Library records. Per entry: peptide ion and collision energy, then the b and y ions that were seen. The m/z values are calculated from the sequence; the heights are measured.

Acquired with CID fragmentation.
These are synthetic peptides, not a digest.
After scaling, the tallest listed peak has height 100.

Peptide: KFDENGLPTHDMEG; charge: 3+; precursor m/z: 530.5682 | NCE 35
196.102 1 b3 2+
205.082 3 y2
276.171 1 b2
336.122 1 y3
345.132 2 y6 2+
346.156 3 b6 2+
391.198 2 b3
393.658 55 y7 2+
402.698 35 b7 2+
450.200 5 y8 2+
451.149 3 y4
451.224 3 b8 2+
478.711 14 y9 2+
501.748 5 b9 2+
520.240 3 b4
570.278 3 b10 2+
588.208 2 y5
600.253 2 y11 2+
627.791 4 b11 2+
634.283 3 b5
657.767 3 y12 2+
689.256 13 y6
691.305 42 b6
693.311 43 b12 2+
731.301 5 y13 2+
757.833 100 b13 2+
786.309 77 y7
804.389 25 b7
899.393 1 y8
956.414 1 y9
1002.489 1 b9

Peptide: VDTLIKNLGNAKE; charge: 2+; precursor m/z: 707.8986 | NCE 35
215.103 6 b2
276.155 14 y2
316.150 19 b3
316.174 19 y6 2+
347.193 7 y3
373.196 1 y7 2+
392.732 1 b7 2+
429.234 18 b4
437.243 2 y8 2+
449.274 1 b8 2+
461.235 7 y4
477.785 1 b9 2+
493.785 11 y9 2+
518.257 29 y5
542.318 20 b5
570.325 8 b11 2+
600.851 2 y11 2+
631.341 14 y6
634.372 9 b12 2+
658.364 19 y12 2+
670.413 3 b6
745.384 58 y7
784.456 10 b7
873.479 100 y8
897.540 25 b8
954.562 9 b9
986.563 54 y9
1068.605 15 b10
1099.647 9 y10
1139.642 39 b11
1200.695 5 y11
1267.737 2 b12
1315.722 1 y12

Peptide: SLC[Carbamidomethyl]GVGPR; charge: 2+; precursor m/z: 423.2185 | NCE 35
175.119 1 y1
201.123 24 b2
243.145 1 y5 2+
272.172 6 y2
323.160 56 y6 2+
329.193 53 y3
361.154 14 b3
379.703 2 y7 2+
418.175 1 b4
428.262 2 y4
485.283 40 y5
517.244 22 b5
574.265 2 b6
645.314 100 y6
671.318 1 b7
758.398 1 y7